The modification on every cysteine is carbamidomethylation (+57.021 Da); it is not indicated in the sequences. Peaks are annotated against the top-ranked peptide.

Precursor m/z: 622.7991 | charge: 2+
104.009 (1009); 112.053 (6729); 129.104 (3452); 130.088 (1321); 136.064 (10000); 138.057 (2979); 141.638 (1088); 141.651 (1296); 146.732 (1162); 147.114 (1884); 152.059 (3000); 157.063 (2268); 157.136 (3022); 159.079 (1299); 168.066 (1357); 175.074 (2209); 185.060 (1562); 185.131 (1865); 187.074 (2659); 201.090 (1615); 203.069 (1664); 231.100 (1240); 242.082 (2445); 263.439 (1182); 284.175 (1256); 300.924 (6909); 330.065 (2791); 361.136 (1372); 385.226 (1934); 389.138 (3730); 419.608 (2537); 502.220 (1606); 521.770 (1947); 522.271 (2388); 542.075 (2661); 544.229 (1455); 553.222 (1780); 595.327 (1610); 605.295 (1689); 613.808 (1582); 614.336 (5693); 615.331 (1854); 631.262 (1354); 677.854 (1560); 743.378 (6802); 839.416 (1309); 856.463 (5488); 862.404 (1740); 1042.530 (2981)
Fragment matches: {"129.104": "y1-H2O", "130.088": "y1-NH3", "147.114": "y1", "175.074": "a2", "185.060": "b2-H2O", "203.069": "b2", "242.082": "b3-H2O", "284.175": "y2", "385.226": "y3", "389.138": "b4", "502.220": "b5", "521.770": "y9++", "522.271": "y9++ 13C", "614.336": "y5", "631.262": "b6", "743.378": "y6", "856.463": "y7", "1042.530": "y9"}
Potential peptides:
1. N[Deamidated]SGELETQTHK: 0.98
Mods: deamidation on N1 | Chemical formula: C50H81N15O22 | Precursor error: +12.5 ppm | Bond coverage: 7 of 10 | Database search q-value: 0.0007 | From protein: Iron-sulfur cluster assembly sulfur-transfer protein (Zn(2+)-dependent) (sufU, A0A1D2LW02) | Taxon: Brochothrix thermosphacta | Precursor neutral mass: 1243.584 Da

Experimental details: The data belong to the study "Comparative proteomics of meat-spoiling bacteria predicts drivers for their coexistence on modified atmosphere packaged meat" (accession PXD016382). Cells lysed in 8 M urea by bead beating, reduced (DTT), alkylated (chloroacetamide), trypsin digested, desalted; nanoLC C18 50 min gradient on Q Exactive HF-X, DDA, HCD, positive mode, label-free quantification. Experimental condition: material: bacterial cells; medium: meat simulation medium; time: exponential growth phase. Protein digestion was performed with trypsin. Mass spectrometer Q Exactive HF-X, fragmentation HCD.